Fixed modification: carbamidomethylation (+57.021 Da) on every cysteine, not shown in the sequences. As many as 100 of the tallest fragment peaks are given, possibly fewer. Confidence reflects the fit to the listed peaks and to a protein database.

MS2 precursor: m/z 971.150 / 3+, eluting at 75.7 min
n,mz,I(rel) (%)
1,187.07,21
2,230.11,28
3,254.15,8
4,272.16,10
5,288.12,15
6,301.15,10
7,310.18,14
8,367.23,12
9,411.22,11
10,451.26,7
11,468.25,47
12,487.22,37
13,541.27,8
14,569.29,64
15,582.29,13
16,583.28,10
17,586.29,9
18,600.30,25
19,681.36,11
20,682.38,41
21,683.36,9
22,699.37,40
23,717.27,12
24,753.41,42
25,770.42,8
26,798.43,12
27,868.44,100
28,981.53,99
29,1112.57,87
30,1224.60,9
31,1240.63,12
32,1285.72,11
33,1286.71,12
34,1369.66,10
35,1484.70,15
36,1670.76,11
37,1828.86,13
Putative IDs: {"GETQAIVVATLGTGEDEQMIDALTGTYK": "very high, 99%"}
Matched intensity: 88%; Taxon: Brucella abortus; Neutral mass: 2910.428 Da; Order taken from the database: G1-E2, Q4-A5, A9-T13, G14-E15, Y27-K28
Annotated peaks:
187.07: b2+
230.11: int. TQ
254.15: int. VAT-H2O
272.16: int. VAT
288.12: b3+
301.15: int. TQA
310.18: y2+
411.22: y3+
468.25: y4+
487.22: b5+
569.29: y5+
582.29: b6-H2O+
583.28: b6-NH3+
600.30: b6+
681.36: b7-H2O+
682.38: y6+
699.37: b7+
753.41: y7+
798.43: b8+
868.44: y8+
981.53: y9+
1112.57: y10+
1240.63: y11+
1369.66: y12+
1484.70: y13+
1670.76: y15+

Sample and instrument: This one is from Brucella abortus. Peptides were generated by digestion with trypsin. Recorded on Q Exactive.